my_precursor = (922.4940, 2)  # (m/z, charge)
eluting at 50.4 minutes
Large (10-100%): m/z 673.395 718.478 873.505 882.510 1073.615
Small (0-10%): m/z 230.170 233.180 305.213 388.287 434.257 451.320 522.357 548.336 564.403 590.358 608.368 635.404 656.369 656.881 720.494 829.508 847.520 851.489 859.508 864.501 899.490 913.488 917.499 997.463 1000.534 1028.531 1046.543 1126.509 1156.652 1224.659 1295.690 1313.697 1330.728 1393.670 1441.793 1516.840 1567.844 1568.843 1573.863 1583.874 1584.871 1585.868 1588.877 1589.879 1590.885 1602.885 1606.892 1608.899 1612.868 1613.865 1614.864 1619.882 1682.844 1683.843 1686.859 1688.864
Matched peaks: 451.32 [y1], 522.36 [y2], 718.48 [y4], 847.52 [y5], 1073.62 [y7], 434.26 [b1], 590.36 [b2], 997.46 [b5], 1126.51 [b6], 1393.67 [b9], 829.51 [y5-H2O], 1156.65 [y8-H3PO4], 656.88 [y9-H3PO4^2+], 673.40 [b3-H3PO4], 899.49 [b5-H3PO4], 1028.53 [b6-H3PO4], 1224.66 [b8-H3PO4], 1295.69 [b9-H3PO4], 873.51 [parent-H3PO4^2+], 913.49 [parent-H2O^2+], 305.21 [tag ion]
ID: [TMTpro]-ERT[Phospho]PEEPVAK[TMTpro] (0.99)
Modifications: a TMTpro tag on the N-terminus, phosphorylation on T3 and a TMTpro tag on K10 | Molecular formula: C65[13C]14H133N16[15N]4O27P | Calculated monoisotopic mass: 1842.9738 Da | Mass error: -0.2 ppm | Intensity explained: 62% | Protein's organism: Homo sapiens | Observed mass: 1842.973 Da | Residues whose order the peaks leave open: P4-E5, P7-V8

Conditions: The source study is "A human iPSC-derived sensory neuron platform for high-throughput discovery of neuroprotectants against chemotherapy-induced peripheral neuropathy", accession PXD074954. The sample was prepared from Homo sapiens. Proteolysis was carried out with trypsin. How were the spectra acquired? On Orbitrap Ascend, using HCD.